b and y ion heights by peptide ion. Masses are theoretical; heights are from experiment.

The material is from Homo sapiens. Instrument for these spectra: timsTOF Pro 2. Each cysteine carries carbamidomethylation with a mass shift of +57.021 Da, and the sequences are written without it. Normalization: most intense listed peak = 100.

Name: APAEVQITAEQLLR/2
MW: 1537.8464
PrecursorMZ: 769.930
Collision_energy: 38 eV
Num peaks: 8
468.245 100 b5
529.346 49 y4
596.304 37 b6
658.388 54 y5
830.473 45 y7
943.557 60 y8
1071.616 43 y9
1370.764 62 y12

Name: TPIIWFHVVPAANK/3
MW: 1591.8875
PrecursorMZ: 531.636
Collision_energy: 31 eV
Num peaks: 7
312.192 56 b3
425.276 64 b4
500.283 100 y5
584.817 78 y10++
599.351 54 y6
697.901 61 y12++
835.478 84 y8

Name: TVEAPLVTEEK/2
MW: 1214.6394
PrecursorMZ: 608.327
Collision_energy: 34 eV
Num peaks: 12
276.155 12 y2
330.166 43 b3
401.203 21 b4
405.198 15 y3
506.246 39 y4
605.314 15 y5
611.340 22 b6
710.408 16 b7
718.398 26 y6
815.451 73 y7
886.488 31 y8
1015.531 100 y9